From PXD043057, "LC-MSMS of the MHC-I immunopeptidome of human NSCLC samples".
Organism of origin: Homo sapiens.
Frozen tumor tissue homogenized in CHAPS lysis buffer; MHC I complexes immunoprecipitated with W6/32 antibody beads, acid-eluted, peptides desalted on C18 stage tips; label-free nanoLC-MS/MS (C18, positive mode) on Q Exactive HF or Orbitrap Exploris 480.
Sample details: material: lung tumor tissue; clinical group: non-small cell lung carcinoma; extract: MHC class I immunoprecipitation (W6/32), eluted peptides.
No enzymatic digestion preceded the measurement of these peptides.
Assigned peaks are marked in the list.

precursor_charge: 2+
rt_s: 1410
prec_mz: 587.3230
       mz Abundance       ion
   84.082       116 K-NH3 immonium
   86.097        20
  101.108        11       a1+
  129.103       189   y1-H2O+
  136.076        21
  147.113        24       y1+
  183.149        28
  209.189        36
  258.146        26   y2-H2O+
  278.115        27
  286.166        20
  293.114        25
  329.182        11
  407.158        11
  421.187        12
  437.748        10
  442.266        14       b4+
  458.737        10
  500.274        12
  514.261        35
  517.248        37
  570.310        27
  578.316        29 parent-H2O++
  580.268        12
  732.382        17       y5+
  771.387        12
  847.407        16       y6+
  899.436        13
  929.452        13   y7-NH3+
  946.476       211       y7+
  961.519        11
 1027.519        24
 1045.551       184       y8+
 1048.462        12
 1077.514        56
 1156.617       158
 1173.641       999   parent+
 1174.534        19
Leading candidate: KVVDRWNEK (very high)
Molecular formula: C52H84N16O15; Monoisotopic mass: 1172.6302 Da; Error: +1.1 ppm; Bonds covered: 5 of 8; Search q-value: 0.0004; Organism: Homo sapiens; Order not shown by the fragments: R5-E8